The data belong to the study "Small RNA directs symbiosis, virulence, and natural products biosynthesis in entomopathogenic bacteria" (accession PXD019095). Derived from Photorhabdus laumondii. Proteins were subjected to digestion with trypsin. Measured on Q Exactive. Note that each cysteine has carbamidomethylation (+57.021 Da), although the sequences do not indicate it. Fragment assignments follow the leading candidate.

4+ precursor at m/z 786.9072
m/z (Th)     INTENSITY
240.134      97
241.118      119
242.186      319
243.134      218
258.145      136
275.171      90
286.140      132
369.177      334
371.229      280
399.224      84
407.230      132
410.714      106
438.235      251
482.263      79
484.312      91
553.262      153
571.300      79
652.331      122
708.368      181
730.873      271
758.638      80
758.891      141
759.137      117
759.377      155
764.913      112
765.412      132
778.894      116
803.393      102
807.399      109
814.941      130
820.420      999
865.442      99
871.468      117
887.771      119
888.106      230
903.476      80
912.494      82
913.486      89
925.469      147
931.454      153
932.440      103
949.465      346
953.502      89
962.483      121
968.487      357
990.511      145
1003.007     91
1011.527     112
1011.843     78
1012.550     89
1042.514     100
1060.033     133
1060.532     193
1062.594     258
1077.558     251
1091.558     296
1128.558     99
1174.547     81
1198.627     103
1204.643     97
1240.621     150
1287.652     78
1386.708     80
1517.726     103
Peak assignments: {"275.171": "y2", "438.235": "y3", "553.262": "y4", "652.331": "y5", "820.420": "y7", "410.714": "y7++", "949.465": "y8", "1077.558": "y9", "1240.621": "y10", "1517.726": "y12", "865.442": "y14++", "1003.007": "y16++", "1060.033": "y17++", "1128.558": "y18++", "887.771": "y21+++", "925.469": "y22+++", "968.487": "y23+++", "758.638": "y24++++", "242.186": "b2", "371.229": "b3", "484.312": "b4", "708.368": "b11++", "764.913": "b12++", "871.468": "b14++", "258.145": "y2-NH3", "803.393": "y7-NH3", "931.454": "y8-H2O", "932.440": "y8-NH3", "1060.532": "y9-NH3", "243.134": "internal-EI", "286.140": "internal-AVD", "758.891": "y24++++ isotope", "759.137": "y24++++ 2nd isotope", "759.377": "y24++++ 3rd isotope", "765.412": "b12++ isotope", "888.106": "y21+++ isotope"}
Best match: LKEIIEYHNFQLVNYYKEPAVDYQK (confidence 0.99)
Precursor mass error: +0.9 ppm | Matched intensity: 65% | Bonds covered: 19 of 24 | Source protein: Adenylosuccinate synthetase 2 (purA2, Q7MAX9) | Protein positions: 162-186 | Species: Photorhabdus laumondii | Measured neutral mass: 3143.600 Da | Order taken from the database: I5-Y7, F10-Q11, P19-A20, Q24-K25